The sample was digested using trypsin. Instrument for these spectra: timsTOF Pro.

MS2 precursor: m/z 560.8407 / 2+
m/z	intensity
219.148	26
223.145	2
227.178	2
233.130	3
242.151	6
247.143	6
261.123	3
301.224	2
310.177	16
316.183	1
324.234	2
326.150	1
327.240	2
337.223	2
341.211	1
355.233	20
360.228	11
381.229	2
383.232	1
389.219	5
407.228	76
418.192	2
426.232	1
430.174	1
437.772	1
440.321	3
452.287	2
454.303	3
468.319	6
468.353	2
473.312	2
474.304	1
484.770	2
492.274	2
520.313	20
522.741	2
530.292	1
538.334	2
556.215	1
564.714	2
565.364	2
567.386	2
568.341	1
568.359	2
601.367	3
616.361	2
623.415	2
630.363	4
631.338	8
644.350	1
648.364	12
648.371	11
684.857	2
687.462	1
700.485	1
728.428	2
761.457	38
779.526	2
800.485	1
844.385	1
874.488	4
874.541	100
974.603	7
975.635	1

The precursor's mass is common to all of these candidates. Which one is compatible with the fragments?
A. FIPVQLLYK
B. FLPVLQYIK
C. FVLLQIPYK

FVLLQIPYK (C).

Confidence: almost certain
Fragment assignments:
219.15  a2
227.18  internal LL
233.13  internal PY-CO
242.15  internal LQ
247.14  b2
261.12  internal PY
310.18  y2
355.23  internal LLQ
360.23  b3
381.23  y6^2
389.22  y3-H2O
407.23  y3
437.77  y7^2
452.29  internal LQIP
454.30  internal VLLQ
468.32  internal LLQI
473.31  b4
520.31  y4
601.37  b5
631.34  y5-NH3
648.37  y5
761.46  y6
874.54  y7